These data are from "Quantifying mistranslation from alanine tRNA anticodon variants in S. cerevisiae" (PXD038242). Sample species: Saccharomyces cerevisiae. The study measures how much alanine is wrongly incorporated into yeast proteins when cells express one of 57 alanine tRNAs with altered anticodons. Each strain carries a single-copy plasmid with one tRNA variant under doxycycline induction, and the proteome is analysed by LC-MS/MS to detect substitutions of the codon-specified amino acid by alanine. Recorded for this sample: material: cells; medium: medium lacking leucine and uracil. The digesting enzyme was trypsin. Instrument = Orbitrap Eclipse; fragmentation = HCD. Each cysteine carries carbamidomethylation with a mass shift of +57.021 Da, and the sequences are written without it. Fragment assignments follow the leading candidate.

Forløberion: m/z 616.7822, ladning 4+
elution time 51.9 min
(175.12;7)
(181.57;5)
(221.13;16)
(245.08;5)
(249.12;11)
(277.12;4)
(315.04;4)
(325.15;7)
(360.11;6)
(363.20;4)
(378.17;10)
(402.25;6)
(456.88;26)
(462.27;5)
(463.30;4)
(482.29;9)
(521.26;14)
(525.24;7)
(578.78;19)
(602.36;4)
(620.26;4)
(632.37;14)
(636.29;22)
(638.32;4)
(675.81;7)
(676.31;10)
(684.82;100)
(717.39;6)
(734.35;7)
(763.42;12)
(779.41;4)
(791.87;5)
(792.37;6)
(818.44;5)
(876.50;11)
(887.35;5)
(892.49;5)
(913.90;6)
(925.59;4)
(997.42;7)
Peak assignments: 175.12 [y1+] | 482.29 [y3+] | 521.26 [y8++] | 578.78 [y9++] | 636.29 [y10++] | 684.82 [y11++] | 456.88 [y11+++] | 734.35 [y12++] | 791.87 [y13++] | 913.90 [y15++] | 249.12 [b2+] | 378.17 [b3+] | 525.24 [b4+] | 638.32 [b5+] | 997.42 [b8+] | 675.81 [y11-H2O++] | 676.31 [y11-NH3++] | 221.13 [a2+] | 245.08 [internal DE] | 277.12 [internal FE] | 360.11 [internal DED] | 792.37 [y13++ 13C]
Match: TFEFLDEDVPDDSSNRDHK(ac)R
Estimated confidence: high
Close rivals: none
Matched intensity: 74%
Backbone bonds with an ion: 12 of 19
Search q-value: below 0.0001
From protein: Zuotin (ZUO1, P32527)
Position in protein: 232-251
Order not shown by the fragments: T1-F2, D6-E7, S13-D17, H18-K19